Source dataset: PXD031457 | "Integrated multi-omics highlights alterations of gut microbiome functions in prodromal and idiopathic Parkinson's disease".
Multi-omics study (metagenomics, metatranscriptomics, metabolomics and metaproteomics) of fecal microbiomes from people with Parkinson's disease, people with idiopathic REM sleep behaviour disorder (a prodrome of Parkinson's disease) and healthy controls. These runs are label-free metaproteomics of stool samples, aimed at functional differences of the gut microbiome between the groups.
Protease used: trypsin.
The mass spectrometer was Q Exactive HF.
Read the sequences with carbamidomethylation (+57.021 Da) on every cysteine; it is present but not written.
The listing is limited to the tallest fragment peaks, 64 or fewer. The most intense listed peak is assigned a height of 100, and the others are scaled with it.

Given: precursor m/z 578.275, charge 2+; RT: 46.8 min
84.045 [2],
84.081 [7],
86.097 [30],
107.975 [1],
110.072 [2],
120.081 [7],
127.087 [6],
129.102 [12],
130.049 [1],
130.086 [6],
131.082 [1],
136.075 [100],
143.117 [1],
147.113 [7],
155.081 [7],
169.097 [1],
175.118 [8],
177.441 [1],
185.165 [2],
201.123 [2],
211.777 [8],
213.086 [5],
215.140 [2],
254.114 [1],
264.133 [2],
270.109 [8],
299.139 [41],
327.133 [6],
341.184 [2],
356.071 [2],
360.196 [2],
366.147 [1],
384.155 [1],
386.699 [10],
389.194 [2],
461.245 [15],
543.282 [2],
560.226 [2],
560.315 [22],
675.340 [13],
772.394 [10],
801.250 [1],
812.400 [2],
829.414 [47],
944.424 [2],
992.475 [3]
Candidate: YYGPDVTNAR
Chance of being right: 99%
Modified residues: none | Calculated monoisotopic mass: 1154.5356 Da | Matched intensity: 74% | Bonds covered: 8 of 9
Assigned peaks: Imm-Y = 136.075 | y8 = 829.414 | a2 = 299.139 | y5 = 560.315 | y4 = 461.245 | y6 = 675.340 | y7^2+ = 386.699 | y7 = 772.394 | y1 = 175.118 | internal-GPD = 270.109 | internal-GP = 155.081 | internal-GP-CO = 127.087 | b2 = 327.133 | internal-PD = 213.086 | y9 = 992.475 | y3 = 360.196 | internal-VT = 201.123 | y5-NH3 = 543.282 | b3 = 384.155 | b3-H2O = 366.147